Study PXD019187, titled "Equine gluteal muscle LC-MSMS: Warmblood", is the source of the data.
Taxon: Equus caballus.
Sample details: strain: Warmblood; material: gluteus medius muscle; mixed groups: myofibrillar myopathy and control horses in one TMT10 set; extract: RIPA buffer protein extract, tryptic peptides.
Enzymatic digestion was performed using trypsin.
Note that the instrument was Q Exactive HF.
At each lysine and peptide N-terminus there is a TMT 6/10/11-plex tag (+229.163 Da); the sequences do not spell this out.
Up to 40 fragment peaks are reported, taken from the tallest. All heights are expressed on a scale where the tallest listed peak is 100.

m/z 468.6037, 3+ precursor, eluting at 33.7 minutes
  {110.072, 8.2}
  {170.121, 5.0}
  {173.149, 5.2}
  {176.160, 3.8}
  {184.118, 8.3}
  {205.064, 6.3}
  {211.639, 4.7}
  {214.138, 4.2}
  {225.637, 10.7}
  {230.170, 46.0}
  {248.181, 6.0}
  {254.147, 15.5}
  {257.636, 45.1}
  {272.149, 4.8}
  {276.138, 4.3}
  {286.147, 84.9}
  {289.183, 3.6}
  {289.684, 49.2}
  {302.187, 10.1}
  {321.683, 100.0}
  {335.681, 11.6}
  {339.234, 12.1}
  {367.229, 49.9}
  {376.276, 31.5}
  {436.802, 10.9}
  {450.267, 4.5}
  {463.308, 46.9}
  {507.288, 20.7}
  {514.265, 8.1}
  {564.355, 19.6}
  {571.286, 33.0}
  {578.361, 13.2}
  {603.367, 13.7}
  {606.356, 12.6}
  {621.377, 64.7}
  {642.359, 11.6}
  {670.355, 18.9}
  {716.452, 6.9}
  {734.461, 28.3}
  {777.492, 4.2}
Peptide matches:
* HM(+15.99)GVLGTSK	99%
PTMs: oxidation on M2 | Monoisotopic mass: 1402.8008 Da | Precursor mass error: -8.2 ppm | From protein: Phosphorylase b kinase regulatory subunit (PHKA1, A0A3Q2IC82) | Residues: 501-509 | Species: Equus caballus | Neutral mass: 1402.789 Da
Explained peaks: y1 (376.276) | y2 (463.308) | y3 (564.355) | y4 (621.377) | y5 (734.461) | b1 (367.229) | b1(2+) (184.118) | b2 (514.265) | b2(2+) (257.636) | b3 (571.286) | b3(2+) (286.147) | b4 (670.355) | b4(2+) (335.681) | y4-H2O (603.367) | y4-H2O(2+) (302.187) | y5-H2O (716.452) | b2-CH4SO (450.267) | b3-CH4SO (507.288) | b4-CH4SO (606.356) | a1 (339.234) | a4 (642.359) | int M(+15.99)G (205.064) | immonium H (110.072) | tag ion (230.170)